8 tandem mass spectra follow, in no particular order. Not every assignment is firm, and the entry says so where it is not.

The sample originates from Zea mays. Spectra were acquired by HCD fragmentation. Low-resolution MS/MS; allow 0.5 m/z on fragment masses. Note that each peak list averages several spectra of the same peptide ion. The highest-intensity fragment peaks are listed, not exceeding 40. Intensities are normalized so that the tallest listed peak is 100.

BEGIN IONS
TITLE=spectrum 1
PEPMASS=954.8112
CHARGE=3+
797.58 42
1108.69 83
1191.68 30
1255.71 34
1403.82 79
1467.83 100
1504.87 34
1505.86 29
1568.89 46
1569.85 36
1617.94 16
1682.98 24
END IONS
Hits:
#1 GEEEIPDGVVGVITPDM[+15.9949]PDVLSHVSVR	0.60
Marked peaks:
  797.58 y7
  1108.69 y10
  1255.71 y11
  1467.83 y13
  1568.89 y14
  1569.85 y14 M+1

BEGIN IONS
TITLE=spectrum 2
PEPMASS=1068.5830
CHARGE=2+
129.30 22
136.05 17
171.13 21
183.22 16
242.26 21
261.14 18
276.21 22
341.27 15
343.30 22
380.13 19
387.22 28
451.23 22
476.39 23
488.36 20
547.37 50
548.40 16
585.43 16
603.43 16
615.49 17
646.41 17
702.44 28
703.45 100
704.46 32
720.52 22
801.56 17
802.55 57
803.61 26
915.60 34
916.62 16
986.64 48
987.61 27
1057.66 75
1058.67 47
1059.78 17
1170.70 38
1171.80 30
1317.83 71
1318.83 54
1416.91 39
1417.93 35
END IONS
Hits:
#1 GLATYDVVFLAALVGVAAEEK	0.99
Marked peaks:
  276.21 y2
  476.39 y4
  547.37 y5
  646.41 y6
  703.45 y7
  802.55 y8
  915.60 y9
  986.64 y10
  1057.66 y11
  1170.70 y12
  1317.83 y13
  1416.91 y14
  171.13 b2
  242.26 b3
  343.30 b4
  720.52 b7
  387.22 y3-H2O
  488.36 b5-H2O
  603.43 b6-H2O
  702.44 b7-H2O
  801.56 b8-H2O
  136.05 Y immonium
  548.40 y5 M+1
  704.46 y7 M+1
  803.61 y8 M+1
  916.62 y9 M+1
  987.61 y10 M+1
  1058.67 y11 M+1
  1171.80 y12 M+1
  1318.83 y13 M+1
  1417.93 y14 M+1

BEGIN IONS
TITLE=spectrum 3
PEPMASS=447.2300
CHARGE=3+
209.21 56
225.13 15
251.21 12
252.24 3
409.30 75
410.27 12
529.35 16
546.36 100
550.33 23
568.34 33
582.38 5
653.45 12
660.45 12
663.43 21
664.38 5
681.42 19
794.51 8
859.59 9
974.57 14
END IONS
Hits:
#1 HVEDSLLHSFR	0.99
Marked peaks:
  409.30 y3
  546.36 y4
  859.59 y7
  974.57 y8
  568.34 b5
  681.42 b6
  794.51 b7
  529.35 y4-NH3
  550.33 b5-H2O
  663.43 b6-H2O
  209.21 a2
  653.45 a6
  410.27 y3 M+1
  664.38 b6-H2O M+1

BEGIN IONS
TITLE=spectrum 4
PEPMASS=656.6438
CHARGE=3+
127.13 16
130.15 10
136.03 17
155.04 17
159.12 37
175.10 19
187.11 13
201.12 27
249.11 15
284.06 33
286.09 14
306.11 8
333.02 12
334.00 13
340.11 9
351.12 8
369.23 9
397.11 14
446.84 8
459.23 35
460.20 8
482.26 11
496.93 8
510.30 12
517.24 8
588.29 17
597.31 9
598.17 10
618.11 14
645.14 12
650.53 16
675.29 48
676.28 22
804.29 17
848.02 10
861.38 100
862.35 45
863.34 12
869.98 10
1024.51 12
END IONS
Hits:
#1 GPELLTM[+15.9949]W[+15.9949]FGESEANVR	0.99
Marked peaks:
  175.10 y1
  459.23 y4
  588.29 y5
  675.29 y6
  804.29 y7
  861.38 y8
  155.04 b2
  284.06 b3
  397.11 b4
  510.30 b5
  848.02 b15++
  127.13 a2
  482.26 a5
  460.20 y4 M+1
  676.28 y6 M+1
  862.35 y8 M+1

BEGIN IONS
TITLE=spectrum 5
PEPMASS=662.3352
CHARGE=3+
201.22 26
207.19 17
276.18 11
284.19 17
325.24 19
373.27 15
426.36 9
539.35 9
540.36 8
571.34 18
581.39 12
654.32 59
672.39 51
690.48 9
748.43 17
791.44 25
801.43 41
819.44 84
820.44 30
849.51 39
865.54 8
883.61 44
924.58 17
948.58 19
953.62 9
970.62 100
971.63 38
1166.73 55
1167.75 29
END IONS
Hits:
#1 HSVSC[+57.0215]TFPVSGPQGNGLLK	0.90
Marked peaks:
  373.27 y3
  883.61 y9
  970.62 y10
  1166.73 y12
  924.58 y18++
  571.34 b5
  672.39 b6
  819.44 b7
  865.54 y9-H2O
  953.62 y10-NH3
  207.19 b2-H2O
  654.32 b6-H2O
  801.43 b7-H2O
  791.44 a7
  820.44 b7 M+1
  971.63 y10 M+1
  1167.75 y12 M+1

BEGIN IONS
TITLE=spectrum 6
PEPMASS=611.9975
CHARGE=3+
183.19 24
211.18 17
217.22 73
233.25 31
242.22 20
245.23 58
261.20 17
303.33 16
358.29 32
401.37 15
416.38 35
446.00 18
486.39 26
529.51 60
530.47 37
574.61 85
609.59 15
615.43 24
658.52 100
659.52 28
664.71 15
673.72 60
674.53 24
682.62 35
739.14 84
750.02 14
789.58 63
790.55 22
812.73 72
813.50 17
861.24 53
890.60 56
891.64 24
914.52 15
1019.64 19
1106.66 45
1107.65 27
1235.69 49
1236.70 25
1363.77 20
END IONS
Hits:
#1 IPFLQESETMELLRK	0.99
Marked peaks:
  303.33 y2
  416.38 y3
  529.51 y4
  658.52 y5
  789.58 y6
  890.60 y7
  446.00 y7++
  1019.64 y8
  1106.66 y9
  1235.69 y10
  1363.77 y11
  682.62 y11++
  739.14 y12++
  812.73 y13++
  861.24 y14++
  574.61 y14+++
  211.18 b2
  358.29 b3
  609.59 y10-H2O++
  183.19 a2
  659.52 y5 M+1
  790.55 y6 M+1
  891.64 y7 M+1
  1107.65 y9 M+1
  1236.70 y10 M+1

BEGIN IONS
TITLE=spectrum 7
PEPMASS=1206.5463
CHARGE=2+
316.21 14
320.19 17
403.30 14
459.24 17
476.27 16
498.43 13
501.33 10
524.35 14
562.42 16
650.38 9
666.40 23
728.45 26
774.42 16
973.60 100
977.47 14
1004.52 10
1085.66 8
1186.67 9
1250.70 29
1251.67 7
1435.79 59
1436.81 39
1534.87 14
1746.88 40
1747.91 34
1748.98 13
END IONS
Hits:
#1 FGDTMNPDVWFEPSEVWEVK	0.90
Marked peaks:
  973.60 y8
  1435.79 y11
  1534.87 y12
  1746.88 y14
  320.19 b3
  666.40 b6
  977.47 b9
  1085.66 y9-NH3
  403.30 b4-H2O
  524.35 a5
  1436.81 y11 M+1
  1747.91 y14 M+1

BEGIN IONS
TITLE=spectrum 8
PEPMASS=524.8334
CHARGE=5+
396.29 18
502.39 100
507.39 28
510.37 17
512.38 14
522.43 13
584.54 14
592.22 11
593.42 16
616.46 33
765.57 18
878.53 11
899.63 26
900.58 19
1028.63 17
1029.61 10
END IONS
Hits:
#1 KNEHM[+15.9949]TEDM[+15.9949]FC[+57.0215]HEFHLVDLR	0.60
Marked peaks:
  502.39 y4
  899.63 y7
  1028.63 y8
  900.58 y7 M+1
  1029.61 y8 M+1